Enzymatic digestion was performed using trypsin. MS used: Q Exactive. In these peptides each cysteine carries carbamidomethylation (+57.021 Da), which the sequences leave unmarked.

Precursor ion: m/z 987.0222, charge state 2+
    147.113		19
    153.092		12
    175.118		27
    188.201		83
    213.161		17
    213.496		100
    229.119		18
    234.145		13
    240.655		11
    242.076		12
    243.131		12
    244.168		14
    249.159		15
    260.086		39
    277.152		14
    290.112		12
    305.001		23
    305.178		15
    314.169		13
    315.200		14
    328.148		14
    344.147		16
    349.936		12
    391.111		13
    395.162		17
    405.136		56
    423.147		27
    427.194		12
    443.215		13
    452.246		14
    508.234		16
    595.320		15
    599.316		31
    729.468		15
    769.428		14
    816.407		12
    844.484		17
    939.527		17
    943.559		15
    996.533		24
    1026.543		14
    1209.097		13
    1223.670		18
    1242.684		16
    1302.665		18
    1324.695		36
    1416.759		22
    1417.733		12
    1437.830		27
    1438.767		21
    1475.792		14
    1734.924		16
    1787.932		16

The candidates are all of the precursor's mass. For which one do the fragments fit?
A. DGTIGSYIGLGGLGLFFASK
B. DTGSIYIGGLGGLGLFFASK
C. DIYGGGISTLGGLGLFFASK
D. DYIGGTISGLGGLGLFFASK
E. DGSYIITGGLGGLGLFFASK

E fits best.

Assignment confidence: 0.99
Annotation:
147.113  y1
234.145  y2
242.076  b3-18
260.086  b3
305.178  y3
405.136  b4-18
423.147  b4
452.246  y4
599.316  y5
769.428  y7
939.527  y9
996.533  y10
1223.670  y13
1437.830  y15